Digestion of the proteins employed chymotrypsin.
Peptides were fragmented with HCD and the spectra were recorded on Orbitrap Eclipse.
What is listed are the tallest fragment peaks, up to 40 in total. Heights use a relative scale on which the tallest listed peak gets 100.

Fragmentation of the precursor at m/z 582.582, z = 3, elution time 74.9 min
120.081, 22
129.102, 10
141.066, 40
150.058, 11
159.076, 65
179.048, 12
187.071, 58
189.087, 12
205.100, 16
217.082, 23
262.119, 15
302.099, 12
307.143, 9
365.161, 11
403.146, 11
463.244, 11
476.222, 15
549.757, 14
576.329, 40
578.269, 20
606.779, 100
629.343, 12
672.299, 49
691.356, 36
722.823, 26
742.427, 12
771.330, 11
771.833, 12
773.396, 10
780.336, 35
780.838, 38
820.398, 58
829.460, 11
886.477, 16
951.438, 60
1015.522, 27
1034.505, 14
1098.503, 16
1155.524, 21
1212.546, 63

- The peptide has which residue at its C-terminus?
  Cysteine (C).

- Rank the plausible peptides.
  1) GEDTMGGFMEDLRKC(+57.02) (prob. 99%)

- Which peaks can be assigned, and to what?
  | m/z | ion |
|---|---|
| 179.048 | y1 |
| 307.143 | y2 |
| 463.244 | y3 |
| 576.329 | y4 |
| 691.356 | y5 |
| 820.398 | y6 |
| 951.438 | y7 |
| 476.222 | y7++ |
| 1098.503 | y8 |
| 549.757 | y8++ |
| 1155.524 | y9 |
| 578.269 | y9++ |
| 1212.546 | y10 |
| 606.779 | y10++ |
| 672.299 | y11++ |
| 722.823 | y12++ |
| 780.336 | y13++ |
| 187.071 | b2 |
| 302.099 | b3 |
| 403.146 | b4 |
| 771.330 | y13-H2O++ |
| 159.076 | a2 |
| 189.087 | int(DT-CO) |
| 217.082 | int(DT) |
| 262.119 | int(GGF) |
| 120.081 | imm(F) |
| 771.833 | y13-H2O++ isotope |
| 780.838 | y13++ isotope |

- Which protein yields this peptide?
  Adenylate kinase isoenzyme 5 (AK5, Q9Y6K8), residues 362 to 376.

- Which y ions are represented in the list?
  y1, y2, y3, y4, y5, y6, y7, y8, y9, y10, y11, y12 and y13.

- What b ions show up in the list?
  b2, b3 and b4.